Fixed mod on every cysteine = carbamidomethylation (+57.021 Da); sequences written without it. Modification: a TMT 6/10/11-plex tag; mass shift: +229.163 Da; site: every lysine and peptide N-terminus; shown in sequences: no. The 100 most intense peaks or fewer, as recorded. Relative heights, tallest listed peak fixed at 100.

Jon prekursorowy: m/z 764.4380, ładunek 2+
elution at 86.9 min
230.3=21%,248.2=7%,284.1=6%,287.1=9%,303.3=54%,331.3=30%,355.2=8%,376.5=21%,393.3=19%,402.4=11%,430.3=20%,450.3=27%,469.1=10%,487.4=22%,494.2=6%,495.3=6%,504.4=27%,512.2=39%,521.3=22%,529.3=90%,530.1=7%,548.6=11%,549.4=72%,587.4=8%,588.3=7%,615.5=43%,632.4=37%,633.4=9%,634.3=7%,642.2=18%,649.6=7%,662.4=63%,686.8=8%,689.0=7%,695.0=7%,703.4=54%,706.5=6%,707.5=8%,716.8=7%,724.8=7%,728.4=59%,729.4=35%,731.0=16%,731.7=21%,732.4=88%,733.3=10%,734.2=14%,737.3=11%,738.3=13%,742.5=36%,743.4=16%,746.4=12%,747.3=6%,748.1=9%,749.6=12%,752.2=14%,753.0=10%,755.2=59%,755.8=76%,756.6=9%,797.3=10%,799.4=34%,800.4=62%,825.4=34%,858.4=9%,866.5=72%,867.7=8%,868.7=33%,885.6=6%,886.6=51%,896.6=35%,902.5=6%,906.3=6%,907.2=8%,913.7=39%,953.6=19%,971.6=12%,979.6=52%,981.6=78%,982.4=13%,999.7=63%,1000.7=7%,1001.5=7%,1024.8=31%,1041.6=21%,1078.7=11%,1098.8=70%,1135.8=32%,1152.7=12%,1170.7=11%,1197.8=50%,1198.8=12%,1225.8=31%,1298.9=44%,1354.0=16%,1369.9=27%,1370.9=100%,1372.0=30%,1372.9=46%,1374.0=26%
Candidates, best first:
  TVGQLASIPEGAR, probability 99%
Formula: C63[13C]4H115N18[15N]O21
Theoretical neutral mass: 1526.8619 Da
Bond coverage: 10 of 12
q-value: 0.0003
Protein match: Uncharacterized protein (PAPYR_6819, A0ABQ8UEF7)
Residues: 206-218
Precursor neutral mass: 1526.861 Da
Interpreted peaks:
529.3,y5
642.2,y6
800.4,y8
913.7,y9
1041.6,y10
521.3,y10^2+
1098.8,y11
1197.8,y12
331.3,b1
430.3,b2
487.4,b3
615.5,b4
728.4,b5
799.4,b6
886.6,b7
999.7,b8
1225.8,b10
1354.0,b12
1078.7,b9-18
402.4,a2
587.4,a4
303.3,y3 or a1
755.8,precursor-18^2+
530.1,y5 13C
1000.7,b8 13C
1198.8,y12 13C

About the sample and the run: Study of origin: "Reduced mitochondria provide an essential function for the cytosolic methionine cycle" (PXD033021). organism=Paratrimastix pyriformis. Conditions of this sample: material: cells; tmt channels: differential centrifugation subcellular fractions (LOPIT). The protease here was trypsin. The instrument in this experiment was Orbitrap Fusion; ions were fragmented by CID. Expect fragment mass errors of up to 0.5 m/z.